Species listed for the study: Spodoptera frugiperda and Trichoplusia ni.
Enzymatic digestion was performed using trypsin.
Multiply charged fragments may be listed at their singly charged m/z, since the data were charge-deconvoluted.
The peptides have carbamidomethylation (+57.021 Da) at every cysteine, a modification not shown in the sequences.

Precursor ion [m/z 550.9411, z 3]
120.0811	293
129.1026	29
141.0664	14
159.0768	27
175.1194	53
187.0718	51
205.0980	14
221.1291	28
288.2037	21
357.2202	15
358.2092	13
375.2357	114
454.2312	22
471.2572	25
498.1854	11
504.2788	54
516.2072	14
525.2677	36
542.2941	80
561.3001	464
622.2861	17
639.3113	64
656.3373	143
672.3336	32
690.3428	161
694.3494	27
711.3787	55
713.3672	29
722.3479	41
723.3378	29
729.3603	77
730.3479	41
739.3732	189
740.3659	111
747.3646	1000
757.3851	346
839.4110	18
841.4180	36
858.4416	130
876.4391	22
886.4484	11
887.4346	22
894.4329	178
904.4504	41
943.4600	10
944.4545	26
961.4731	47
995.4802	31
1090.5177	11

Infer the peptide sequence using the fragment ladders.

For precursor m/z 550.9411 and charge 3+: neutral mass 1649.801 Da.

Stepping through the y ions from the C-terminus, beginning from water plus a proton (19.018):
y1 175.1194: +156.1016 = R
y2 288.2037: +113.0843 = L/I
y3 375.2357: +87.0320 = S
y4 504.2788: +129.0431 = E
y5 561.3001: +57.0213 = G
y6 690.3428: +129.0427 = E
y7 747.3646: +57.0218 = G
y8 894.4329: +147.0683 = F
y9 995.4802: +101.0473 = T
Mass difference, last y ion to MH+: 655.33 = a gap (residues unknown)

Series: b; read from: N-terminus; start: a proton (1.007):
b? 471.2572: +470.2499 = a gap (residues unknown)
b? 542.2941: +71.0369 = A
b? 656.3373: +114.0432 = N
b? 757.3851: +101.0478 = T
b? 904.4504: +147.0653 = F
b? 961.4731: +57.0227 = G
b? 1090.5177: +129.0446 = E

Together the steps give [gap 470.2499]ANTFGEGESLR, with each open stretch written as its mass. L stands for leucine or isoleucine, which have the same mass.

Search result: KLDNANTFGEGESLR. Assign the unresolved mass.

470.2499 = KLDN (calculated 470.249)
Whole peptide: calculated 1649.801 Da, measured 1649.801.

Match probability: 99%
Assigned peaks: {"y1": 175.1194, "y2": 288.2037, "y3": 375.2357, "y4": 504.2788, "y5": 561.3001, "y6": 690.3428, "y7": 747.3646, "y8": 894.4329, "y9": 995.4802, "b4": 471.2572, "b5": 542.2941, "b6": 656.3373, "b7": 757.3851, "b8": 904.4504, "b9": 961.4731, "b10": 1090.5177, "y3-NH3": 358.2092, "y6-H2O": 672.3336, "y7-H2O": 729.3603, "b4-NH3": 454.2312, "b5-NH3": 525.2677, "b6-NH3": 639.3113, "b7-H2O": 739.3732, "b7-NH3": 740.3659, "b8-H2O": 886.4484, "b8-NH3": 887.4346, "b9-H2O": 943.4600, "b9-NH3": 944.4545, "int. GE-CO": 159.0768, "int. GE": 187.0718, "int. FG": 205.0980, "F immonium": 120.0811}